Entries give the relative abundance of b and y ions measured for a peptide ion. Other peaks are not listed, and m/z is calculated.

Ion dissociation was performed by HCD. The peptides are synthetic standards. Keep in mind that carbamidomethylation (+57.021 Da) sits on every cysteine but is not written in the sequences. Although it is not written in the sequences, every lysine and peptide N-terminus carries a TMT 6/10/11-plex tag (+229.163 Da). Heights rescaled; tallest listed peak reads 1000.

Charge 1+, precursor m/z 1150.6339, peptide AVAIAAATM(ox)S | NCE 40
253.085;20 y2+
301.207;530 b1+
400.276;700 b2+
471.313;1000 b3+
584.397;420 b4+
655.434;310 b5+
726.471;120 b6+
797.508;40 b7+

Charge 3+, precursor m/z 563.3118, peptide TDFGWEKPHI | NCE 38
132.102;10 y1+
269.161;290 y2+
331.218;30 b1+
362.239;10 y4++
366.214;300 y3+
426.761;10 y5++
446.245;260 b2+
548.311;20 y7++
593.313;90 b3+
621.845;20 y8++
650.335;320 b4+
661.861;1000 b7++
710.387;50 b8++
723.471;40 y4+
778.917;20 b9++
836.414;120 b5+
852.514;30 y5+
965.457;120 b6+

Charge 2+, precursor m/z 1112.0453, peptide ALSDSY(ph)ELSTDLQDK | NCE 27
301.207;250 b1+
376.276;1000 y1+
414.291;300 b2+
491.303;190 y2+
501.323;100 b3+
616.350;770 b4+
619.361;170 y3+
703.382;70 b5+
732.445;450 y4+
847.472;140 y5+
948.520;120 y6+
1035.552;260 y7+
1075.455;150 b7+
1148.636;110 y8+
1188.539;150 b8+
1277.679;50 y9+
1491.645;160 b11+
1607.740;160 y11+
1809.799;50 y13+
1847.815;140 b14+

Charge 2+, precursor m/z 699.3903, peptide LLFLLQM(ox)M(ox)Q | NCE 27
147.076;160 y1+
294.112;640 y2+
343.254;80 b1+
441.147;590 y3+
456.338;170 b2+
569.206;220 y4+
603.407;290 b3+
682.290;110 y5+
716.491;700 b4+
829.575;1000 b5+
957.633;660 b6+
1104.669;340 b7+

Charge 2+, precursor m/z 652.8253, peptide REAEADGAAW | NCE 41
205.097;540 y1+
276.134;160 y2+
386.271;80 b1+
393.719;70 b5++
451.232;1000 b6++
479.743;780 b7++
515.262;240 b8++
550.780;60 b9++
586.351;40 b3+
715.394;180 b4+
786.431;80 b5+
901.458;640 b6+
958.479;460 b7+
1029.516;190 b8+
1100.553;50 b9+

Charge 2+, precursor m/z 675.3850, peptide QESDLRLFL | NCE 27
279.170;40 y2+
358.229;50 b1+
479.761;110 b6++
487.271;60 b2+
536.303;50 b7++
548.355;30 y4+
609.838;120 b8++
661.440;860 y5+
689.330;1000 b4+
802.414;10 b5+
863.499;30 y7+
992.541;20 y8+

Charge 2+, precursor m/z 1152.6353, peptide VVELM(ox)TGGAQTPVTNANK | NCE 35
329.239;610 b1+
376.276;370 y1+
428.307;490 b2+
490.319;300 y2+
557.350;840 b3+
561.356;220 y3+
670.434;530 b4+
675.399;230 y4+
776.446;450 y5+
817.469;150 b5+
918.517;100 b6+
972.568;1000 y7+
1032.560;60 b8+
1073.615;280 y8+
1103.597;80 b9+
1201.674;130 y9+
1231.655;100 b10+
1272.711;80 y10+
1329.732;110 y11+
1332.703;60 b11+
1386.754;270 y12+
1487.802;180 y13+

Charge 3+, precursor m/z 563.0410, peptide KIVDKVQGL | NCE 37
132.102;62 y1+
189.123;42 y2+
294.218;323 b1++
317.182;62 y3+
350.760;333 b2++
400.294;292 b3++
457.807;1000 b4++
587.428;62 b1+
636.436;146 b5++
685.971;177 b6++
750.000;52 b7++
773.508;417 y5+
778.511;21 b8++
799.581;31 b3+
888.535;198 y6+
914.608;135 b4+
987.604;146 y7+
1100.688;104 y8+

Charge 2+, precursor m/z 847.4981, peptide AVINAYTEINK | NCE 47
301.207;1000 b1+
376.276;130 y1+
400.276;610 b2+
490.319;110 y2+
513.360;200 b3+
603.403;40 y3+
627.403;240 b4+
698.440;100 b5+
732.445;20 y4+
833.493;40 y5+
861.503;30 b6+
962.551;10 b7+

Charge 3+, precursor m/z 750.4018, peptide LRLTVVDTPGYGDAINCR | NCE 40
175.119;240 y1+
250.181;70 b2++
335.150;60 y2+
343.254;170 b1+
357.247;100 b4++
406.781;90 b5++
449.193;100 y3+
456.316;100 b6++
499.355;50 b2+
513.829;1000 b7++
561.753;50 y10++
562.277;90 y4+
564.353;100 b8++
612.879;20 b9++
633.314;630 y5+
641.390;110 b10++
713.487;60 b4+
722.922;10 b11++
748.341;80 y6+
751.432;100 b12++
805.362;330 y7+
808.946;70 b13++
812.556;90 b5+
844.464;10 b14++
911.624;60 b6+
968.425;140 y8+
1025.447;380 y9+
1026.651;450 b7+
1038.043;10 b17++
1122.500;340 y10+
1127.699;60 b8+
1223.547;90 y11+
1338.574;20 y12+

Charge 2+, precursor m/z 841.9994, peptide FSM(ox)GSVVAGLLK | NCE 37
376.276;1000 y1+
377.239;490 b1+
464.271;350 b2+
489.360;480 y2+
602.444;150 y3+
611.306;80 b3+
659.465;590 y4+
668.328;20 b4+
730.502;610 y5+
755.360;80 b5+
829.571;450 y6+
854.428;190 b6+
928.639;200 y7+
953.496;120 b7+
1015.671;100 y8+
1024.533;80 b8+
1072.693;280 y9+
1081.555;100 b9+
1194.639;70 b10+
1306.760;60 y11+
1307.723;60 b11+

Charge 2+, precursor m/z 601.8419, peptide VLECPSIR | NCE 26
175.119;960 y1+
288.203;60 y2+
329.239;830 b1+
442.323;330 b2+
472.288;230 y4+
571.365;1000 b3+
632.318;830 y5+
731.396;850 b4+
761.361;330 y6+
874.445;990 y7+
915.481;520 b6+
1028.565;450 b7+